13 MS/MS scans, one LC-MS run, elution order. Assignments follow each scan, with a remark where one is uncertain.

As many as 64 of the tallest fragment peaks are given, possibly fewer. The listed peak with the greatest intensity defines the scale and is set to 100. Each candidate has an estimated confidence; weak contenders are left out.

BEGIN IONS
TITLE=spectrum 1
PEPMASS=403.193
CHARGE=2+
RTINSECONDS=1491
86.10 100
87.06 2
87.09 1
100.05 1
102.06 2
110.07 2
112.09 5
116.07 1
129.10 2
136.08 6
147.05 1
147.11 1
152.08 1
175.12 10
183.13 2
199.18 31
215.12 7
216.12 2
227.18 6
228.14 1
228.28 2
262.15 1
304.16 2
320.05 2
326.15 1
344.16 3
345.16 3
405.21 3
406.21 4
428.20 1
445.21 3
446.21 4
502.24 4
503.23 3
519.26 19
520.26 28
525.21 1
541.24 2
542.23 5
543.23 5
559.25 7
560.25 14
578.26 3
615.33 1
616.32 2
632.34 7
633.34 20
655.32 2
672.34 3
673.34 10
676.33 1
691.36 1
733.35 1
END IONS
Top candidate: AGGGGGWSR selected as M+1 [long shot]
Marked peaks: immonium R-NH3 112.09, y(1) 175.12, y(2) 262.15, b(7)-H2O 525.21, b(7) 543.23, y(8) 733.35

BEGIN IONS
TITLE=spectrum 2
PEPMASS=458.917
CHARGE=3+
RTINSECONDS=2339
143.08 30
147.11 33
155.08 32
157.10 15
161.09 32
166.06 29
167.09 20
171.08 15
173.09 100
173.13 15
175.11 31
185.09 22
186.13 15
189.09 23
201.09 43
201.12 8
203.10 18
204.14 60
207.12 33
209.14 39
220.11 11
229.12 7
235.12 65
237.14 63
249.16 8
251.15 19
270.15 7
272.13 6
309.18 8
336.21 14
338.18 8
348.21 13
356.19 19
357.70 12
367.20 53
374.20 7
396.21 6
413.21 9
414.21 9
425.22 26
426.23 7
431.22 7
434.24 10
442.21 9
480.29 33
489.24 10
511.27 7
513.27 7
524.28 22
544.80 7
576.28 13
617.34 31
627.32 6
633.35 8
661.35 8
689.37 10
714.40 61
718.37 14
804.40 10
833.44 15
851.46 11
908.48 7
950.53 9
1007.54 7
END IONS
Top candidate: STVHVHPHLYGK [near certain]
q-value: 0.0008
Termini: one end was not made by the enzyme
Marked peaks: y(1) 147.11, a(2) 161.09, b(2)-H2O 171.08, y(2)-H2O 186.13, b(2) 189.09, y(2) 204.14, b(3)-H2O 270.15, y(5)^2 309.18, VHV internal 336.21, TVH internal 338.18, PHL internal 348.21, y(6)^2 357.70, y(3) 367.20, HVH internal 374.20, HLY internal 414.21, b(4) 425.22, y(4) 480.29, PHLY internal 511.27, b(5) 524.28, y(5) 617.34, a(6) 633.35, b(6) 661.35, y(6) 714.40, y(7) 851.46, y(8) 950.53

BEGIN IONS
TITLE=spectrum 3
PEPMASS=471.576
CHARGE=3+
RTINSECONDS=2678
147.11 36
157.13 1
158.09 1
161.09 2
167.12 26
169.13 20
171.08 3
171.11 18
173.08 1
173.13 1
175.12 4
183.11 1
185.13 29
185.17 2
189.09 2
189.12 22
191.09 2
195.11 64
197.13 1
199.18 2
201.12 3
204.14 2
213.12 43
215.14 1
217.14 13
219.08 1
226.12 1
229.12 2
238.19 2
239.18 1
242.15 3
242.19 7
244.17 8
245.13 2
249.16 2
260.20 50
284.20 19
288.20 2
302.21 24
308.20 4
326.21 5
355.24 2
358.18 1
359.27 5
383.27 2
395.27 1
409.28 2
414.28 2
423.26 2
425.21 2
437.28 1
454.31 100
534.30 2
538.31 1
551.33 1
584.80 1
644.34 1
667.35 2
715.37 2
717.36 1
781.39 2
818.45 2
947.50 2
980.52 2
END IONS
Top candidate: IMSTEDK(cam)QYLK [toss-up]; IMSTED(cam)KQYLK [long shot]
Marked peaks, assuming the first: y(1) 147.11, a(2) 217.14, y(2)-H2O 242.19, b(2) 245.13, y(2) 260.20, y(3) 423.26, y(4)-NH3 534.30, y(4) 551.33, y(9)^2 584.80, y(7) 980.52

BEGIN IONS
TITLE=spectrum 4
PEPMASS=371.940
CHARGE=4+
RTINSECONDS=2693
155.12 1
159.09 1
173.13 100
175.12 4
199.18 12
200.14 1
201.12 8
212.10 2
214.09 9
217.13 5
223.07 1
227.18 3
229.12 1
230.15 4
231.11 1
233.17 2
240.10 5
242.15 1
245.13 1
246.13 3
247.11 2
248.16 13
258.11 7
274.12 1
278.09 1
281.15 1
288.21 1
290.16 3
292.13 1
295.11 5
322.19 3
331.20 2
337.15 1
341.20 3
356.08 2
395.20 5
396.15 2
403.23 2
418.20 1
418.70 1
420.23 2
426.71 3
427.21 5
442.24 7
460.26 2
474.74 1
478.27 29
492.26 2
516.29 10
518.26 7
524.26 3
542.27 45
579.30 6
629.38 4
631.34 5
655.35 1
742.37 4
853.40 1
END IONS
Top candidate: EQPFLQYHTH(cam)K [long shot]
Marked peaks: b(2)-H2O 240.10, b(2) 258.11, y(4)-H2O^2 281.15, y(4)^2 290.16, b(3)-H2O 337.15, y(2) 341.20, y(6)-H2O^2 426.71, y(6)-NH3^2 427.21, y(3) 442.24, y(7)^2 492.26, y(4) 579.30, y(5) 742.37, y(6)-NH3 853.40

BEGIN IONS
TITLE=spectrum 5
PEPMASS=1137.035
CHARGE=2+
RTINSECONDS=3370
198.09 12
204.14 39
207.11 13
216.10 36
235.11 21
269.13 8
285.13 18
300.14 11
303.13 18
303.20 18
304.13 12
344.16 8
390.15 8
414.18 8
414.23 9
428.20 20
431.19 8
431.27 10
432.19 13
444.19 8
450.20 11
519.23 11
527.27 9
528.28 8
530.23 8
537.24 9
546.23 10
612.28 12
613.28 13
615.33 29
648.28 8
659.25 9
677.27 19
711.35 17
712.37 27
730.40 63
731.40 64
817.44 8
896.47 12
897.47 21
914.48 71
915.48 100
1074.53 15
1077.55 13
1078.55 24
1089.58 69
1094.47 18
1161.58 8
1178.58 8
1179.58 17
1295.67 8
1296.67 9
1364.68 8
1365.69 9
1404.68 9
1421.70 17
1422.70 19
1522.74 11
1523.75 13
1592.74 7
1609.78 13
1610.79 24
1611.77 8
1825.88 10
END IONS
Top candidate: FSSQSQSTGGQTYPSPW(ox)QVGK [toss-up]; FSSQSQSTGGQTYPSP(ox)WQVGK [long shot]
Marked peaks, assuming the first: TGG-H2O internal 198.09, y(2) 204.14, a(2) 207.11, TGG internal 216.10, b(2) 235.11, SSQ internal 303.13, y(3) 303.20, b(3)-H2O 304.13, QSQ internal 344.16, PW(ox)Q internal 428.20, SQSQ internal 431.19, y(4) 431.27, b(4)-H2O 432.19, b(4) 450.20, b(5)-H2O 519.23, PW(ox)QV internal 527.27, b(5) 537.24, PSPW(ox)QV internal 711.35, y(6) 730.40, y(8)-H2O 896.47, y(8) 914.48, y(9) 1077.55

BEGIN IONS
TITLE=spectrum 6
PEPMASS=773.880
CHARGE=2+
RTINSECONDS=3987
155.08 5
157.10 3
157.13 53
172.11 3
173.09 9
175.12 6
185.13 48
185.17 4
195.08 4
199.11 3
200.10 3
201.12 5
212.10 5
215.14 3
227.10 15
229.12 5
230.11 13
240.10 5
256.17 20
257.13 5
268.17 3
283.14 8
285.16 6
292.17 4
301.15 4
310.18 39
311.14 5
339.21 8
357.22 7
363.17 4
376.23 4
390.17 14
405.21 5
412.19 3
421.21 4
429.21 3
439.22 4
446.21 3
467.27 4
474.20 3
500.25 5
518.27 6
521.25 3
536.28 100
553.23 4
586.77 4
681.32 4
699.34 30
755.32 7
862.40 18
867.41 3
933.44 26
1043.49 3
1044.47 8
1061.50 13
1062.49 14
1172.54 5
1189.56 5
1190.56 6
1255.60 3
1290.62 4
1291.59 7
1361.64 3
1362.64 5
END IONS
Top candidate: ALATQQAYYPEYK selected as M+1 [long shot]; ALATQQ(deam)AYYPEYK [long shot]; ALATQ(deam)QAYYPEYK [long shot]
Marked peaks, assuming the first: AT-H2O internal 155.08, a(2) 157.13, QA-CO internal 172.11, AT internal 173.09, b(2) 185.13, PE-CO internal 199.11, QA internal 200.10, TQ-H2O internal 212.10, PE internal 227.10, TQ internal 230.11, b(3) 256.17, QQ internal 257.13, ATQ-H2O internal 283.14, y(2)-H2O 292.17, ATQ internal 301.15, y(2) 310.18, b(4)-H2O 339.21, b(4) 357.22, QAY internal 363.17, YPE internal 390.17, y(3)-H2O 421.21, ATQQ internal 429.21, y(3) 439.22, b(5)-H2O 467.27, y(4)-H2O 518.27, y(4) 536.28, y(9)-NH3^2 586.77, y(11)^2 681.32, y(5) 699.34, y(6) 862.40, y(7) 933.44, y(8)-H2O 1043.49, y(8)-NH3 1044.47, y(8) 1061.50, y(9)-NH3 1172.54, y(9) 1189.56, y(9) isotope 1190.56, y(11) 1361.64, y(11) isotope 1362.64

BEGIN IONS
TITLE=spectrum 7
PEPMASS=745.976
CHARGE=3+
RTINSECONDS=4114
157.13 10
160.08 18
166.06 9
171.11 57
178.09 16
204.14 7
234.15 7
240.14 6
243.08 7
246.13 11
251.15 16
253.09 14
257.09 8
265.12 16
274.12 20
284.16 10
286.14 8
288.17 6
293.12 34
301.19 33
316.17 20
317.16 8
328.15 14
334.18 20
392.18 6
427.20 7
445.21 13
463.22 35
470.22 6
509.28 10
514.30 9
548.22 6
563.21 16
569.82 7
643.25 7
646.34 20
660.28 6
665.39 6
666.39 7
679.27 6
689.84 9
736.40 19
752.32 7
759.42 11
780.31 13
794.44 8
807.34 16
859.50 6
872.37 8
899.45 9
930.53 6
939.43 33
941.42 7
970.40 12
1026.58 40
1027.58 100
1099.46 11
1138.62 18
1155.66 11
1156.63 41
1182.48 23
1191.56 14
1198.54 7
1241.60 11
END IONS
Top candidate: LC(cam)TMGDTHHPDYPFHDEY selected as M+1 [very likely]
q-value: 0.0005
Organism: Bombyx mori
Marked peaks: a(2) 246.13, b(2) 274.12, y(2)-H2O 293.12, y(4) 563.21, y(10)^2 660.28, y(6) 807.34, y(7) 970.40, y(9) 1182.48

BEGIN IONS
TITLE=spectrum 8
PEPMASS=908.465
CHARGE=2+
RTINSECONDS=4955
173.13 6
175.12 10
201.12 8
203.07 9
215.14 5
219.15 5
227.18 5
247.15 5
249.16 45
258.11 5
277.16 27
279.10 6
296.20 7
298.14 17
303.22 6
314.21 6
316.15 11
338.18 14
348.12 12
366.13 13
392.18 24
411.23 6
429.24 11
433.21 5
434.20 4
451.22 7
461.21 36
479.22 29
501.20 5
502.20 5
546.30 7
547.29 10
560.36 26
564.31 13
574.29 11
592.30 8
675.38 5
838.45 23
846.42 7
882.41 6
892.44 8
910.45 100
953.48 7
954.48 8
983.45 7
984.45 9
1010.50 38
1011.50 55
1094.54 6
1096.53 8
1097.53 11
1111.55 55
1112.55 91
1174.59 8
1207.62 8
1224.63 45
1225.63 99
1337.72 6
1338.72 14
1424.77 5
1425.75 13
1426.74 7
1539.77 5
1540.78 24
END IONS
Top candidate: LYN(deam)SILTGDYDSAVRK [near certain]
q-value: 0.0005
Marked peaks: a(2) 249.16, b(2) 277.16, SIL-H2O internal 296.20, N(deam)SI-H2O internal 298.14, y(2) 303.22, SIL internal 314.21, N(deam)SI internal 316.15, YN(deam)S-H2O internal 348.12, YN(deam)S internal 366.13, b(3) 392.18, N(deam)SIL internal 429.24, a(4) 451.22, b(4)-H2O 461.21, b(4) 479.22, y(5) 560.36, a(5) 564.31, b(5)-H2O 574.29, b(5) 592.30, y(6) 675.38, y(7) 838.45, y(8) 953.48, y(8) isotope 954.48, y(9) 1010.50, y(10) 1111.55, y(11) 1224.63, y(12) 1337.72, y(14) 1539.77

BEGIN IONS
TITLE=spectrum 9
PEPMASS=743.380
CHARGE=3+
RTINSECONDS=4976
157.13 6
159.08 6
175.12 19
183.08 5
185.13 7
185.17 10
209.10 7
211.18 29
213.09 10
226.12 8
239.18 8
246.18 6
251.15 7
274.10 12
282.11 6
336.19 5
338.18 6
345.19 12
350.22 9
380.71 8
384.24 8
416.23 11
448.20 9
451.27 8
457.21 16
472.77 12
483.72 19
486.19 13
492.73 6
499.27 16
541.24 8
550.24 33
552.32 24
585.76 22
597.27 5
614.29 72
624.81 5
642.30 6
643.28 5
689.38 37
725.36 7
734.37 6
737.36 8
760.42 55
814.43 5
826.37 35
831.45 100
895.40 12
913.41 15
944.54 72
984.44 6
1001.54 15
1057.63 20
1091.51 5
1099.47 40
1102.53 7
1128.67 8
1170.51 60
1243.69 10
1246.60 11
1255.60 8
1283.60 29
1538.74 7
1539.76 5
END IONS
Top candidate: RVQDDPDSADALLAAHTLYR selected as M+1 [near certain]
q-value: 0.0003
Organism: Bombyx mori
Marked peaks: AL-CO internal 157.13, SA internal 159.08, y(1) 175.12, AL internal 185.13, AH internal 209.10, DP internal 213.09, DSA internal 274.10, y(5)-H2O^2 336.19, y(2) 338.18, y(5)^2 345.19, y(6)^2 380.71, b(3) 384.24, y(7)^2 416.23, b(8)-H2O^2 448.20, y(3) 451.27, b(8)^2 457.21, y(8)^2 472.77, b(9)-H2O^2 483.72, PDSAD internal 486.19, b(9)^2 492.73, b(4) 499.27, b(10)-H2O^2 541.24, b(10)^2 550.24, y(4) 552.32, b(11)^2 585.76, b(5)-NH3 597.27, b(5) 614.29, b(12)^2 642.30, y(5) 689.38, b(14)-H2O^2 725.36, y(6) 760.42, y(7)-NH3 814.43, b(7) 826.37, y(7) 831.45, b(8)-H2O 895.40, b(8) 913.41, y(8) 944.54, y(9) 1057.63, b(10) 1099.47, y(10) 1128.67, b(11) 1170.51, y(11) 1243.69, a(12) 1255.60, b(12) 1283.60

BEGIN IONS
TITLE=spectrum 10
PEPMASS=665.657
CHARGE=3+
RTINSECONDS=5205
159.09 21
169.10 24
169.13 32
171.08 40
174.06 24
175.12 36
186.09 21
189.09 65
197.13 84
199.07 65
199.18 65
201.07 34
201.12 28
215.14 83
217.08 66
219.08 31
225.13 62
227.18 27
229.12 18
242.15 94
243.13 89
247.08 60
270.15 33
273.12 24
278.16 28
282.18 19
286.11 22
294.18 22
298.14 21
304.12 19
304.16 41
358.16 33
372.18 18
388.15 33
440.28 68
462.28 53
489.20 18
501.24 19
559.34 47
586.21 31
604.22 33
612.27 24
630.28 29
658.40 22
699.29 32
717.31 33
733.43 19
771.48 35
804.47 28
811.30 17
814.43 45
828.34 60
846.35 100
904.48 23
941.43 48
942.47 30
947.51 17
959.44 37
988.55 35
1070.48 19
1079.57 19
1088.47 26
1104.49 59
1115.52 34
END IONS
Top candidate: MDTSVFGLHM(ox)YHPALMK selected as M+1 [long shot]; SESDTATKC(cam)DEIALLWR [long shot]
Marked peaks, assuming the first: a(2) 219.08, b(2) 247.08, y(2) 278.16, y(4) 462.28, y(5) 559.34

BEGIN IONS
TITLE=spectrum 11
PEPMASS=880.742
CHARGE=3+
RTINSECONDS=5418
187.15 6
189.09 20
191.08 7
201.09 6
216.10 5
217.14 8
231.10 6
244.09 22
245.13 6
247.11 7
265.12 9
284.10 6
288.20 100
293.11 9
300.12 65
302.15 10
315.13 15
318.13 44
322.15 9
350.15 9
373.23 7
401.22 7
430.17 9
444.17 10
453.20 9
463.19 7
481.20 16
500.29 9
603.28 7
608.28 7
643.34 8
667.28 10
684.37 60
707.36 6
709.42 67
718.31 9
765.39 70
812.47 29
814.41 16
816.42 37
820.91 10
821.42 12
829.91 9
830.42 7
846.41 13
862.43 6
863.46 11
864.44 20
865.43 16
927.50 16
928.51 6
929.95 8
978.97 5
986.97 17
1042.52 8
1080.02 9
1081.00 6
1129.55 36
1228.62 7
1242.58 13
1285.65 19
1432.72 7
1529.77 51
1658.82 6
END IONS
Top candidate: STEYWNEAEPFGVSDDKPSPDLR selected as M+1 [near certain]
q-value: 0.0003
Marked peaks: b(2) 189.09, EA internal 201.09, NE-CO internal 216.10, PF-CO internal 217.14, TE internal 231.10, NE internal 244.09, PF internal 245.13, EY-CO internal 265.12, y(2) 288.20, EY internal 293.11, b(3)-H2O 300.12, PFG internal 302.15, NEA internal 315.13, b(3) 318.13, YW internal 350.15, PFGV internal 401.22, WNE internal 430.17, NEAE internal 444.17, a(4) 453.20, b(4)-H2O 463.19, b(4) 481.20, y(4) 500.29, y(12)^2 643.34, b(5) 667.28, y(6) 684.37, y(14)^2 765.39, y(7) 812.47, y(15)-H2O^2 820.91, y(15)-H2O^2 isotope 821.42, y(15)^2 829.91, y(16)^2 865.43, y(8) 927.50, y(17)^2 929.95, y(18)^2 986.97, y(9) 1042.52, y(19)^2 1080.02, y(10) 1129.55, y(11) 1228.62, y(12) 1285.65, y(13) 1432.72, y(14) 1529.77, y(15) 1658.82

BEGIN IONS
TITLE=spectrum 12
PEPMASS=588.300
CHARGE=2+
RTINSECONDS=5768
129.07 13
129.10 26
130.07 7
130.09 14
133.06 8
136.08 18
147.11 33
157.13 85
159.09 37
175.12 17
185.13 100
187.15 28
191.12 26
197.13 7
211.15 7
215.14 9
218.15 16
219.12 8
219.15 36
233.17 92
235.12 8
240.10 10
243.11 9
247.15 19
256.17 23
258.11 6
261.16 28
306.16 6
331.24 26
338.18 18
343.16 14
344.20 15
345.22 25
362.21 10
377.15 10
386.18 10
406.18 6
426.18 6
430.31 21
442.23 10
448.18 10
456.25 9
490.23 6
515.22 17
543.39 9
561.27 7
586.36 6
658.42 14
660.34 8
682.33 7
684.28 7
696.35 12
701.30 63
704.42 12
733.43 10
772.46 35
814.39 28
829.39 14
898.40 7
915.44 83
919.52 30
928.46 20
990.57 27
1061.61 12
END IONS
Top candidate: FITLWEN(-nh3)NR [long shot]; FITLWENN(-nh3)R [long shot]
Marked peaks, assuming the first: immonium W 159.09, y(1) 175.12, a(2) 233.17, b(2) 261.16, b(3)-H2O 344.20, b(3) 362.21, y(3) 386.18, y(4) 515.22, y(5)-NH3 684.28, y(5) 701.30, y(6) 814.39, y(7) 915.44

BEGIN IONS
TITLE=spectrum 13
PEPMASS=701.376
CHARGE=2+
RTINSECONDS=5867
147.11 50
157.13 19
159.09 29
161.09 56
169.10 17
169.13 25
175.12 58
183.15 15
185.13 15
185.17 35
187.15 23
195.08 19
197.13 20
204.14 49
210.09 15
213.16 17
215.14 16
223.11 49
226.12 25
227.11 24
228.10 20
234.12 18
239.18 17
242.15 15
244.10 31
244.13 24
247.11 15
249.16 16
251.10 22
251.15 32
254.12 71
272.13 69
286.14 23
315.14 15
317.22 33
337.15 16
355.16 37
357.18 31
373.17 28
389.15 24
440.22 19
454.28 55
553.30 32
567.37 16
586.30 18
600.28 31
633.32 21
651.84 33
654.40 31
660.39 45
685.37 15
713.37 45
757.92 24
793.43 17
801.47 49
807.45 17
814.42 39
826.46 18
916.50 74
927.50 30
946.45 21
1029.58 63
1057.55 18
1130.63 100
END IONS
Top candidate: (ac)-TQTLDFSLHIGK [very likely]
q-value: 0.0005
Marked peaks: y(1) 147.11, y(2) 204.14, a(2) 244.13, b(2)-H2O 254.12, b(2) 272.13, y(3) 317.22, b(3)-H2O 355.16, b(3) 373.17, y(4) 454.28, y(6) 654.40, y(7) 801.47, y(8) 916.50, y(9) 1029.58, y(10) 1130.63

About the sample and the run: Sample species: Bombyx mori. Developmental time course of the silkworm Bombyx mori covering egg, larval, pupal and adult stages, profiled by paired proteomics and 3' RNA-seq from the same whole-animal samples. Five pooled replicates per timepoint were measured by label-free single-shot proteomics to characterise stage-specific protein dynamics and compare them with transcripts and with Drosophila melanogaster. Conditions of this sample: material: whole animal; time: egg, freshly laid (white); stage: egg. The proteins were cleaved with trypsin. Fragment spectra were generated by HCD and measured on Orbitrap Exploris 480.